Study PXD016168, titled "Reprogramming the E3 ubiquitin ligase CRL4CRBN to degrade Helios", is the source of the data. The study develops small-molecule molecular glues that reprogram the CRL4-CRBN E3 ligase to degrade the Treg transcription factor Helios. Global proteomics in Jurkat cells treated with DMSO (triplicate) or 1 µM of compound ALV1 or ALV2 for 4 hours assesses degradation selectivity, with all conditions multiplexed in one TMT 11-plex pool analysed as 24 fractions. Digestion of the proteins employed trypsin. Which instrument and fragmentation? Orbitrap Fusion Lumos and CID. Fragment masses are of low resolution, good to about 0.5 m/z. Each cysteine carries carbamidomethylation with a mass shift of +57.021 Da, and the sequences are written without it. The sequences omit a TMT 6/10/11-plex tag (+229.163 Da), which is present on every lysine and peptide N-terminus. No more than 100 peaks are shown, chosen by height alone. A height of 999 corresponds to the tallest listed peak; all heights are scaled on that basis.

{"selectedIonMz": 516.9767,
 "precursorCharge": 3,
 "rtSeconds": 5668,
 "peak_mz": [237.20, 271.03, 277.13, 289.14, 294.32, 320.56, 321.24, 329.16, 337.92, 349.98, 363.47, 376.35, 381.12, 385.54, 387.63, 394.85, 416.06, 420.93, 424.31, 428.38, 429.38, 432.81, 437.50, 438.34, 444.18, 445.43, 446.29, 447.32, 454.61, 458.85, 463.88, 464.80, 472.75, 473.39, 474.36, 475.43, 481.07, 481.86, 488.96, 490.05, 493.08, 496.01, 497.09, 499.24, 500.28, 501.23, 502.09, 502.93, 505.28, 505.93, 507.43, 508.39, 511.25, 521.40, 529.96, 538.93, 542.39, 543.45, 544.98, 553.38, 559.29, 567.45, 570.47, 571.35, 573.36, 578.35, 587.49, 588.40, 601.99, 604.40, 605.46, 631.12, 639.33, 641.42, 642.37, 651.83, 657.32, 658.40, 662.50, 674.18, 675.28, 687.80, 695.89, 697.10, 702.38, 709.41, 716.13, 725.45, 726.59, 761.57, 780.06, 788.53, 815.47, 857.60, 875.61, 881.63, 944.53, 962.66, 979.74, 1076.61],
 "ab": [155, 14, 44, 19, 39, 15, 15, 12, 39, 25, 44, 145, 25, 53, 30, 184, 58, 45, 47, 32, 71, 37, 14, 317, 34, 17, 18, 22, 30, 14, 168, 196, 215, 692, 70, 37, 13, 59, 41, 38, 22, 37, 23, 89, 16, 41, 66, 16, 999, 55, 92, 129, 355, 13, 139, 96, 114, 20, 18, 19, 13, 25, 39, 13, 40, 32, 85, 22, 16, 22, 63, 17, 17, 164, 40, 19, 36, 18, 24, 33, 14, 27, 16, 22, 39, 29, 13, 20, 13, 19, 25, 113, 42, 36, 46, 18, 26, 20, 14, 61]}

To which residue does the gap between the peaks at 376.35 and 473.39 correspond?
For a gap of 97.04, the match is proline (P), with residue mass 97.05.

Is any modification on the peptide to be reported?
No, none.

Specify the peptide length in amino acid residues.
Residue count: 11.

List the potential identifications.
VLGAAFSSNPK (high)

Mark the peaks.
m/z 237.20: y_2++
m/z 376.35: y_1
m/z 394.85: b_6++
m/z 424.31: b_2-H2O
m/z 438.34: b_7++
m/z 472.75: b_8-H2O++
m/z 473.39: y_2
m/z 474.36: y_2 isotope
m/z 499.24: b_3
m/z 500.28: b_3 isotope
m/z 511.25: prec-H2O+++
m/z 529.96: b_9-H2O++
m/z 538.93: b_9++
m/z 542.39: a_4
m/z 587.49: y_3 or b_10++
m/z 641.42: b_5
m/z 642.37: b_5 isotope
m/z 788.53: b_6
m/z 875.61: b_7
m/z 944.53: b_8-H2O
m/z 1076.61: b_9

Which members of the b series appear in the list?
b3, b5, b6, b7 and b9.

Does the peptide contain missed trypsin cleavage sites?
None present.

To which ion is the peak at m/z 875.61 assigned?
m/z 875.61 is b_7: the first 7 residues (VLGAAFS), charge 1+.

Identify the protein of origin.
Nucleotide exchange factor SIL1 (SIL1, Q9H173), residues 249 to 259.